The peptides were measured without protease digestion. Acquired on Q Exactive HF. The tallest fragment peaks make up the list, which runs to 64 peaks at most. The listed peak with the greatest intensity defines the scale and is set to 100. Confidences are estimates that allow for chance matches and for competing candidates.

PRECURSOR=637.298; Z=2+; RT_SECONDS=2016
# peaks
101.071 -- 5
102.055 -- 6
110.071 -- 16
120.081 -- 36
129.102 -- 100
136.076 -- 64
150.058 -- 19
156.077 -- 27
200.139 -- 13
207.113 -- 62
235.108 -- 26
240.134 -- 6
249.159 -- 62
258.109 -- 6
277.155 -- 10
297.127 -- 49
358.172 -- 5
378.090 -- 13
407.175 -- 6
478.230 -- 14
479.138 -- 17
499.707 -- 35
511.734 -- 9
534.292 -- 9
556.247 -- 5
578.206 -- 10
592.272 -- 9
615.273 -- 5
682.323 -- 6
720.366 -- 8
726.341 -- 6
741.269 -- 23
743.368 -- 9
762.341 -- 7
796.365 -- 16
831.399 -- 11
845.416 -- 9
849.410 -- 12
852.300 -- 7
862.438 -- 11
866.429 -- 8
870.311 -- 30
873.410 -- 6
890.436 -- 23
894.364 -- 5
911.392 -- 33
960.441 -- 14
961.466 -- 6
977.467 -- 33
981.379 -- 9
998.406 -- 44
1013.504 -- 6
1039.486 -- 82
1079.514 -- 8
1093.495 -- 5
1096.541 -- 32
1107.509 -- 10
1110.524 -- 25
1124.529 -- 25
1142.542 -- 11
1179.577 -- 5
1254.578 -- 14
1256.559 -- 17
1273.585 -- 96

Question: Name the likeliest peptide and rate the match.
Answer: YAKDNKEQFM
Confidence in the match: 0.99

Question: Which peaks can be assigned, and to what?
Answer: y1 +M = 150.058, y2 +F = 297.127, y5 +KEQ = 682.323, y6 +N = 796.365, y7 +D = 911.392, y8 +K = 1039.486, y9 +A = 1110.524, b2 +YA = 235.108, b4 +KD = 478.230, b5 +N = 592.272, b6 +K = 720.366, b7 +E = 849.410, b8 +Q = 977.467, b9 +F = 1124.529, y3-H2O = 407.175, y7-NH3 = 894.364, y8-NH3 2+ = 511.734, y9-NH3 = 1093.495, b7-H2O = 831.399, b8-NH3 = 960.441, b9-NH3 = 1107.509, a2 = 207.113, a9 = 1096.541, precursor = 1273.585, int(AK) = 200.139, int(EQ) = 258.109, int(KDN) = 358.172, immonium Q = 101.071, immonium E = 102.055, immonium F = 120.081, immonium Y = 136.076

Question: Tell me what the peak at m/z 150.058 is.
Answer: The peak at m/z 150.058 is y1: the last residue (M), charge 1+.

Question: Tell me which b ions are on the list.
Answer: b2, b4, b5, b6, b7, b8 and b9.

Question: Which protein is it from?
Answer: RWD domain-containing protein 4 (RWDD4, Q6NW29, Homo sapiens), residues 103 to 112.